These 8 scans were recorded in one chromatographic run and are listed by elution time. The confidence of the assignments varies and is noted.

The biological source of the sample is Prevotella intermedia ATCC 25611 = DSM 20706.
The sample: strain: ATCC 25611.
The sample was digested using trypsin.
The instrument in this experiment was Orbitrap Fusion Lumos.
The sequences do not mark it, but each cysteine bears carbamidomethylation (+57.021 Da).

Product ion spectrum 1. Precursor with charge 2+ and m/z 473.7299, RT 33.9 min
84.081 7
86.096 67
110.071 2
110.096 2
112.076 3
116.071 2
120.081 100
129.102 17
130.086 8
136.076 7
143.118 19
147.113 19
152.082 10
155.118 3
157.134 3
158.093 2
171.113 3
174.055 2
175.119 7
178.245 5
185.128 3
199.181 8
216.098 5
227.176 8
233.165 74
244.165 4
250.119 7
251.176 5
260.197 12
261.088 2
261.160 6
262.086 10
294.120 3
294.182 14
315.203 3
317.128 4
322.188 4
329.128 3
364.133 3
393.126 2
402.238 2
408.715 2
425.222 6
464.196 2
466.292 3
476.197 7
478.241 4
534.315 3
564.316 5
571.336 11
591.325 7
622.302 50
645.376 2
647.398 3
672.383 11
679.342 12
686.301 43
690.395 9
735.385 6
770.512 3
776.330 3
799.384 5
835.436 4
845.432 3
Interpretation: FIGGM(ox)MFK
Estimated probability: 95%
Modifications: oxidation on M5; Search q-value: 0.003; Neutral mass: 945.445 Da; Residues whose order the peaks leave open: G3-M5
Peak assignments: 84.08 imm(K-NH3), 86.10 imm(L/I), 120.08 imm(F), 129.10 y1-H2O, 130.09 y1-NH3, 143.12 IG-CO internal, 147.11 y1, 171.11 IG internal, 233.17 a2, 261.16 b2, 262.09 GGM(ox) internal, 294.18 y2, 393.13 GGM(ox)M internal, 425.22 y3, 622.30 y6-CH4SO, 686.30 y6, 735.39 y7-CH4SO, 799.38 y7

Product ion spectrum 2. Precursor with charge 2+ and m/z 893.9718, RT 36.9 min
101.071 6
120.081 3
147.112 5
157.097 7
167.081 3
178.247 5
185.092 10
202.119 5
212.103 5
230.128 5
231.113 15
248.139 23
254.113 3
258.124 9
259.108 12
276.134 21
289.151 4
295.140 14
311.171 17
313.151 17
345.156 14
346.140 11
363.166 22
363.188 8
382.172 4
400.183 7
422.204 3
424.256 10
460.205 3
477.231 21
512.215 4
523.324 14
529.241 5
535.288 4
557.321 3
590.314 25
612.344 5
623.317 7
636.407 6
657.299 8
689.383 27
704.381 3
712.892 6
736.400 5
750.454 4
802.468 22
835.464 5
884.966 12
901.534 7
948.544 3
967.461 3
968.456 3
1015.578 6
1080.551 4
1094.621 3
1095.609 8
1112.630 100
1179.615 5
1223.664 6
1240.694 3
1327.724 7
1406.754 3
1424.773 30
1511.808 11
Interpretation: QFSPSQPNVIVINSEK
Estimated probability: 99%
Modifications: none; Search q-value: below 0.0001; Neutral mass: 1785.929 Da; Residues whose order the peaks leave open: Q1-F2, S14-E15
Peak assignments: 101.07 a1, 120.08 imm(F), 147.11 y1, 157.10 SP-CO internal, 167.08 SP-H2O internal, 185.09 SP internal, 212.10 PN internal, 248.14 a2, 258.12 b2-H2O, 259.11 b2-NH3, 276.13 b2, 295.14 PSQ-H2O internal, 311.17 PNV internal, 313.15 PSQ internal, 345.16 b3-H2O, 346.14 b3-NH3, 363.17 b3, 363.19 y3, 400.18 SPSQ internal, 424.26 PNVI internal, 460.21 y4-NH3, 477.23 y4, 523.32 PNVIV internal, 529.24 b5-H2O, 590.31 y5, 623.32 PSQPNV internal, 636.41 PNVIVI internal, 657.30 b6-H2O, 689.38 y6, 704.38 y13-NH3++, 712.89 y13++, 802.47 y7, 884.97 precursor-H2O++, 901.53 y8, 967.46 b9-H2O, 968.46 b9-NH3, 1015.58 y9, 1080.55 b10-H2O, 1094.62 y10-H2O, 1095.61 y10-NH3, 1112.63 y10, 1179.62 b11-H2O, 1223.66 y11-NH3, 1240.69 y11, 1327.72 y12, 1406.75 b13-H2O

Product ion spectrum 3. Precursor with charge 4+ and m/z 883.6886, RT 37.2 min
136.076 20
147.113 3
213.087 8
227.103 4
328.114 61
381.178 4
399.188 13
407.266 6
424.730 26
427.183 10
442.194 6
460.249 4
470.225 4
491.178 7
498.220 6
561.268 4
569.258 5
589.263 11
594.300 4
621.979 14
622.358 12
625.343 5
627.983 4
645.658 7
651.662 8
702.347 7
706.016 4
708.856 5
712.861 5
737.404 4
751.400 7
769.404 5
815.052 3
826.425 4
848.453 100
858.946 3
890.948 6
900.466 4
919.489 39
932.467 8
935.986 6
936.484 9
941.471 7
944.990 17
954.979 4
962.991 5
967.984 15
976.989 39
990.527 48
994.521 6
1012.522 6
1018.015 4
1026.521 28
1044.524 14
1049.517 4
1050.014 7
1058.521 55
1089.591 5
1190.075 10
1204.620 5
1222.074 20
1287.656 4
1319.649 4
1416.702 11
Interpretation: KRQPDM(ox)VM(ox)VAVHLNETAYPDDVAAPESQFIK
Estimated probability: 99%
Modifications: oxidation on M6 and oxidation on M8; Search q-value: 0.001; Neutral mass: 3530.725 Da; Residues whose order the peaks leave open: K1-D5, M6-V11, S27-Q28, F29-I30
Peak assignments: 136.08 imm(Y), 147.11 y1, 213.09 PD internal, 227.10 PE internal, 328.11 PDD internal, 407.27 y3, 424.73 y7++, 427.18 PDDV internal, 442.19 PESQ internal, 460.25 y8++, 491.18 YPDD internal, 498.22 PDDVA internal, 569.26 PDDVAA internal, 589.26 PESQF internal, 594.30 b15+++, 622.36 y5, 625.34 b5, 627.98 b16+++, 651.66 b17+++, 702.35 PESQFI internal, 706.02 b18+++, 708.86 y13++, 712.86 b12++, 751.40 y6, 769.40 b13++, 815.05 b21+++, 826.43 b14++, 848.45 y7, 890.95 b15++, 919.49 y8, 932.47 b16-H2O++, 941.47 b16++, 967.98 b17-H2O++, 976.99 b17++, 990.53 y9, 1049.52 b18-H2O++, 1050.01 b18-NH3++, 1058.52 b18++, 1089.59 y10, 1204.62 y11, 1222.07 b21++, 1287.66 b11, 1319.65 y12, 1416.70 y13

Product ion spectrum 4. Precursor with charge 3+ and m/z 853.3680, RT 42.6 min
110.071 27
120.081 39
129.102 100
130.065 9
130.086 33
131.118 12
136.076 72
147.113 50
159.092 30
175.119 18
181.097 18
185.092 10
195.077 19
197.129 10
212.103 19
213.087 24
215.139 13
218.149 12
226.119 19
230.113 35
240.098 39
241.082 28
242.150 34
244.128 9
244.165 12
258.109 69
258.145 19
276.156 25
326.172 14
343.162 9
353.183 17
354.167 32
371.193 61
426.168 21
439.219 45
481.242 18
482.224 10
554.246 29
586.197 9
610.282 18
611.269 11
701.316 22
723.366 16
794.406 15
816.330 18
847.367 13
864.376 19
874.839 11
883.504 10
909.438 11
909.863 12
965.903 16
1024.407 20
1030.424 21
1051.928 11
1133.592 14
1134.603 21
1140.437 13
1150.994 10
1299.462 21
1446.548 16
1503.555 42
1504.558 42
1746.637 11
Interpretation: QELQELADKGFCDCYFDYEK
Estimated probability: 99%
Modifications: only the fixed ones; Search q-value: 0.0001; Neutral mass: 2557.082 Da; Residues whose order the peaks leave open: Q1-E2, L6-D8, G10-F11, C12-D13
Peak assignments: 120.08 imm(F), 129.10 y1-H2O, 130.09 y1-NH3, 136.08 imm(Y), 147.11 y1, 230.11 a2, 240.10 b2-H2O, 241.08 b2-NH3, 242.15 LQ internal, 244.13 DK internal, 258.11 b2, 258.15 y2-H2O, 276.16 y2, 353.18 b3-H2O, 354.17 b3-NH3, 371.19 b3, 426.17 YFD internal, 439.22 y3, 481.24 b4-H2O, 482.22 b4-NH3, 554.25 y4, 586.20 DCYF internal, 610.28 b5-H2O, 611.27 b5-NH3, 701.32 y5, 723.37 b6-H2O, 794.41 b7-H2O, 816.33 y12++, 847.37 precursor-H2O+++, 864.38 y6, 909.44 b8-H2O, 965.90 y15++, 1024.41 y7, 1030.42 y16++, 1051.93 b17-NH3++, 1150.99 y18++, 1299.46 y9, 1503.56 y11, 1504.56 y11 13C

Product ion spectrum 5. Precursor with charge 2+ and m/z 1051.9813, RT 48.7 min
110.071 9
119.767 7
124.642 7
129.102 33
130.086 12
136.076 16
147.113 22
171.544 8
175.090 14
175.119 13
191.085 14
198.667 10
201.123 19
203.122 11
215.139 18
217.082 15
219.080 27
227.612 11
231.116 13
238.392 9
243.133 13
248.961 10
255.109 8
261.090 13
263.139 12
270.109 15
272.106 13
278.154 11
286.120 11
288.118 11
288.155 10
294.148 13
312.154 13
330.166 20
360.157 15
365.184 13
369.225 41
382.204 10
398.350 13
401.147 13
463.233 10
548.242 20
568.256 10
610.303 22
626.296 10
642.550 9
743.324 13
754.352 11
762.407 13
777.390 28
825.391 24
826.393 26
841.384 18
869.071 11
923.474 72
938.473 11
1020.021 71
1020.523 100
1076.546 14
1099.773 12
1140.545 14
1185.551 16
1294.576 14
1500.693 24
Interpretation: MASELSNTEWLSQFNAM(ox)K
Estimated probability: 80%
Other candidates: M(ox)ASELSNTEWLSQFNAMK - 5%
The doubt is over which residue is modified.
Neutral mass: 2101.948 Da
Peak assignments for the leading candidate: 129.10 y1-H2O, 130.09 y1-NH3, 147.11 y1, 175.09 a2, 272.11 b3-H2O, 294.15 y2, 365.18 y3, 401.15 b4-H2O, 626.30 y5, 754.35 y6, 777.39 y7-CH4SO, 841.38 y7, 1076.55 y9-CH4SO, 1140.55 y9

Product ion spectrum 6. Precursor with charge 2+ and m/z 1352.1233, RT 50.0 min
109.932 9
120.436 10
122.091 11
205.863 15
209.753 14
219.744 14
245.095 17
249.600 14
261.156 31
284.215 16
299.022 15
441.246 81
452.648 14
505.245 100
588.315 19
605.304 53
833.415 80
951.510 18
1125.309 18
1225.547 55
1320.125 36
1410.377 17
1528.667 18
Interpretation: RGYLDLDNYDYGTLFGTSFPM(ox)NK
Estimated probability: 60%
Neutral mass: 2702.232 Da
Peak assignments: 245.10 PM(ox) internal, 261.16 y2, 441.25 y4-CH4SO, 505.25 y4, 588.32 y5-CH4SO, 605.30 b5, 833.42 b7, 1225.55 b10, 1320.13 precursor-CH4SO++, 1528.67 b13-H2O

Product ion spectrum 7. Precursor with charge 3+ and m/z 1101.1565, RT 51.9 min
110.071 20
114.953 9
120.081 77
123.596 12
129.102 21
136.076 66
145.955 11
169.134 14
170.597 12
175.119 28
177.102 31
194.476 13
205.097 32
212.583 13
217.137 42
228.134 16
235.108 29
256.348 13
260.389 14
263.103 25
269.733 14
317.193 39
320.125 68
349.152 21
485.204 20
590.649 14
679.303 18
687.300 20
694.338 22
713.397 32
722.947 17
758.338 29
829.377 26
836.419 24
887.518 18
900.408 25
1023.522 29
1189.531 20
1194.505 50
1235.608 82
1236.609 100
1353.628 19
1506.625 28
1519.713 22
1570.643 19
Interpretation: GFDFSIDFGYQLGGQVYDDNYAAAM(ox)NHNR
Estimated probability: 90%
Modifications: oxidation on M25; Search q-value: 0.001; Neutral mass: 3300.448 Da; Residues whose order the peaks leave open: G1-F2, F4-V16, Y17-Y21, M25-N28
Peak assignments: 110.07 imm(H), 120.08 imm(F), 136.08 imm(Y), 175.12 y1, 177.10 a2, 205.10 b2, 228.13 LGG internal, 320.13 b3, 349.15 GYQ internal, 687.30 y5, 694.34 y6-CH4SO, 758.34 y6, 829.38 y7, 836.42 y8-CH4SO, 900.41 y8, 1570.64 y13

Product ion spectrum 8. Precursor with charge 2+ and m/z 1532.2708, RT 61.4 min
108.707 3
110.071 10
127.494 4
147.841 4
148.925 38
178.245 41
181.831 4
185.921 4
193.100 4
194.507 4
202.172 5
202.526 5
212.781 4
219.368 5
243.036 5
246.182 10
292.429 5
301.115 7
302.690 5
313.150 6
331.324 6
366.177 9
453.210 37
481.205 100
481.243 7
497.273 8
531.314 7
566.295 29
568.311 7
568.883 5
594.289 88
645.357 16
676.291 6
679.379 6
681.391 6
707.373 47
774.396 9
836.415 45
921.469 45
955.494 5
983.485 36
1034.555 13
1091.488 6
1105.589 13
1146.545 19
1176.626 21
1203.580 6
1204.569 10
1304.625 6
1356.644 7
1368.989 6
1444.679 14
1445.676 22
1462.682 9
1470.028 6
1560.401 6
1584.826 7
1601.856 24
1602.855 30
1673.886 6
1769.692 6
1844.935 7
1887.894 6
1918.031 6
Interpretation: DLDHIIEFYGTSAPTNIAAIFENGEVVK
Estimated probability: 99%
Modifications: none; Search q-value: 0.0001; Neutral mass: 3062.527 Da; Residues whose order the peaks leave open: D1-H4, S12-A13, P14-I17, G24-V26, V27-K28
Peak assignments: 110.07 imm(H), 246.18 y2, 301.12 ENG internal, 313.15 PTN internal, 366.18 LDH internal, 453.21 a4, 481.21 b4, 497.27 PTNIA internal, 531.31 y5, 566.30 a5, 568.31 PTNIAA internal, 594.29 b5, 645.36 y6, 679.38 a6, 707.37 b6, 774.40 y7, 836.42 b7, 921.47 y8, 955.49 a8, 983.49 b8, 1034.56 y9, 1105.59 y10, 1146.55 b9, 1176.63 y11, 1203.58 b10, 1304.63 b11, 1444.68 b13-H2O, 1445.68 b13-H2O 13C, 1462.68 b13, 1584.83 y15-NH3, 1601.86 y15, 1602.86 y15 13C